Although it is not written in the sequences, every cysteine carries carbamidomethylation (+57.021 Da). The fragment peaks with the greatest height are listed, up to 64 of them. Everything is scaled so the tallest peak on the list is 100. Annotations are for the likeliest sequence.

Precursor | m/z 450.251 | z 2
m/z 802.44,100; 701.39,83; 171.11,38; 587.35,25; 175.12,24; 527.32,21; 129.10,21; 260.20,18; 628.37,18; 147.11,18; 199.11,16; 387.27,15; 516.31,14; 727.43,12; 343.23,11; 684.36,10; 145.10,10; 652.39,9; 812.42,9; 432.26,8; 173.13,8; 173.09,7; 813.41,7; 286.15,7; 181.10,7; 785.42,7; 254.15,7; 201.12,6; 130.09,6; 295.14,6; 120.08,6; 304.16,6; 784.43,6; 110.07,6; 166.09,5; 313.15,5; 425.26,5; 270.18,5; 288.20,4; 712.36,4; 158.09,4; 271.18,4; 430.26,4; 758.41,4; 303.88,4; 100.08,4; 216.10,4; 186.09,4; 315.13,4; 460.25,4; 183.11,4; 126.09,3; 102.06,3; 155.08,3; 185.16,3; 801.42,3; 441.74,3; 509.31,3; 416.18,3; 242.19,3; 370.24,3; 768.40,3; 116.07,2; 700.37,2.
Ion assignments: 802.44 -> y7; 701.39 -> y6; 171.11 -> a2; 587.35 -> y5; 175.12 -> y1; 199.11 -> b2; 387.27 -> y3; 516.31 -> y4; 684.36 -> y6-NH3; 181.10 -> b2-H2O; 785.42 -> y7-NH3; 295.14 -> b3-H2O; 784.43 -> y7-H2O; 313.15 -> b3; 288.20 -> y2; 158.09 -> y1-NH3; 271.18 -> y2-NH3; 216.10 -> internal-TN; 186.09 -> internal-NA; 315.13 -> internal-NAE; 102.06 -> immonium E; 441.74 -> precursor-NH3++; 416.18 -> internal-TNAE; 370.24 -> y3-NH3
Leading candidate: PTNAEVLR
Match confidence: near certain
Monoisotopic mass: 898.4872 Da | Bond coverage: 7 of 7 | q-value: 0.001 | Protein match: Myosin light chain 4 (MYL4, P12829) | Specificity: one end was not made by the enzyme

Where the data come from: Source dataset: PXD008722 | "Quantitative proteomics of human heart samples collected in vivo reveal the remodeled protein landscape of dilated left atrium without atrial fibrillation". The sample material stems from Homo sapiens. The sample: material: right atrium biopsy; clinical group: mitral valve regurgitation; fraction: 4. The proteins underwent trypsin digestion. MS2 spectra: HCD, acquired on Q Exactive.